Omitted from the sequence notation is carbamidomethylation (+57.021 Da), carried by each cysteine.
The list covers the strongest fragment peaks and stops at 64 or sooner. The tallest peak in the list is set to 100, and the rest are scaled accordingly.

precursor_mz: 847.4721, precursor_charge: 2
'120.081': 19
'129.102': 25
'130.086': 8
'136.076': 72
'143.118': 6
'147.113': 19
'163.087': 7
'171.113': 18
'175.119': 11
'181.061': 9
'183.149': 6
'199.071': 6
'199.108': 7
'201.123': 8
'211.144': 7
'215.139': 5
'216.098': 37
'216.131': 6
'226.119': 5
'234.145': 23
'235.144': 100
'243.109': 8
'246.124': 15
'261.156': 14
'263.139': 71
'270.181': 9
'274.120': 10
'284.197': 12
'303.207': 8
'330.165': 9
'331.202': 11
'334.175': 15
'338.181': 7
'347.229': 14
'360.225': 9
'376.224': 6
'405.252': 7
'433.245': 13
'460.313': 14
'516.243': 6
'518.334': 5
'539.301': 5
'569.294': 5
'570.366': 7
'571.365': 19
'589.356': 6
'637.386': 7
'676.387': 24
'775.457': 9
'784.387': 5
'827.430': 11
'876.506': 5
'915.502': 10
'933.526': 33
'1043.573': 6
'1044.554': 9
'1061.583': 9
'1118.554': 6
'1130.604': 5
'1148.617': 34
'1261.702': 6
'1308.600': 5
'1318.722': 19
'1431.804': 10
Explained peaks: 147.113: y1 +K; 234.145: y2 +S; 347.229: y3 +L; 460.313: y4 +L; 589.356: y5 +E; 676.387: y6 +S; 775.457: y7 +V; 876.506: y8 +T; 933.526: y9 +G; 1061.583: y10 +Q; 1148.617: y11 +S; 1261.702: y12 +L; 1318.722: y13 +G; 1431.804: y14 +L; 263.139: b2 +YV; 376.224: b3 +L; 433.245: b4 +G; 129.102: y1-18; 130.086: y1-17; 1043.573: y10-18; 1044.554: y10-17; 1130.604: y11-18; 235.144: a2; 405.252: a4; 143.118: int. LG-28; 171.113: int. LG; 201.123: int. LS; 216.098: int. SQ; 270.181: int. VLG; 284.197: int. LGL; 330.165: int. SEL; 136.076: immonium Y
Shortlist:
* YVLGLSQGTVSELLSK, 99%
Mods: none
Formula: C76H128N18O25
Calculated monoisotopic mass: 1692.9298 Da
Mass error: -0.1 ppm
Cleavages seen: 14 of 15
Measured neutral mass: 1692.930 Da

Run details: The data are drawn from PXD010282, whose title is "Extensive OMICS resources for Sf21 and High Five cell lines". Organisms in this study: Spodoptera frugiperda and Trichoplusia ni. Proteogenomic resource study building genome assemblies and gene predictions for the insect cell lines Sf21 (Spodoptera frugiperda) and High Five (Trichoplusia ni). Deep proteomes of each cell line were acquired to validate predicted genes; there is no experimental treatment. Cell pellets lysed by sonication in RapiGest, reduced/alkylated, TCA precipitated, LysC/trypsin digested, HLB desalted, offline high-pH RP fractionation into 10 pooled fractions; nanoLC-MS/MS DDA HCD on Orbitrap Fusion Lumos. Conditions of this sample: strain: Sf21; material: cells; extract: tryptic peptides, high pH reversed-phase prefractionated; method: MaxQuant Andromeda peak list, HCD FTMS. The protein sample was treated with trypsin for digestion. Fragments with a clear isotope pattern were recalculated as singly charged ions.